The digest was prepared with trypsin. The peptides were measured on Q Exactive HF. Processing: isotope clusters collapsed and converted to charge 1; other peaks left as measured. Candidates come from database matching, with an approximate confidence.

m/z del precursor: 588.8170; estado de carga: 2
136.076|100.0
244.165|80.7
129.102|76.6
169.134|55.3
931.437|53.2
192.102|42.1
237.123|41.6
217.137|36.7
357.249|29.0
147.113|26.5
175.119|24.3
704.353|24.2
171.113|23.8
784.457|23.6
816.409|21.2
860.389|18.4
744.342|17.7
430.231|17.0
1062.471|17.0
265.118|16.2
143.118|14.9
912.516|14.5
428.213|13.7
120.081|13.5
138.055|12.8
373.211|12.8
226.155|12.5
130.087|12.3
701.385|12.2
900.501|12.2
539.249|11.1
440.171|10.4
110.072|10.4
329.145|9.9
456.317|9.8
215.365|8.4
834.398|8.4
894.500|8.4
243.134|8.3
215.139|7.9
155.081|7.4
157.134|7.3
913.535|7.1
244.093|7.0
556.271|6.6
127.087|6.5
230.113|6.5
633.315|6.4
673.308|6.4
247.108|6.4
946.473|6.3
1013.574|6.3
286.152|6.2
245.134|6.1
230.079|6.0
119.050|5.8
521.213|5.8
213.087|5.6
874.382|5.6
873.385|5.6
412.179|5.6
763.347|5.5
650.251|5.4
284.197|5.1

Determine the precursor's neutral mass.
1175.619 Da, calculated as (m/z − 1.00728) × 2.

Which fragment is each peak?
147.11 → y1+
244.17 → y2+
357.25 → y3+
456.32 → y4+
784.46 → y7+
912.52 → y8+
265.12 → b2+
129.10 → y1-H2O+
130.09 → y1-NH3+
226.16 → y2-H2O+
894.50 → y8-H2O+
247.11 → b2-H2O+
237.12 → a2+
329.15 → DNV internal
428.21 → DNVV internal
136.08 → imm. Y

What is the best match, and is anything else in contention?
YTQDNVVLPK (prob. 99%)

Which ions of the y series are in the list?
y1, y2, y3, y4, y7 and y8.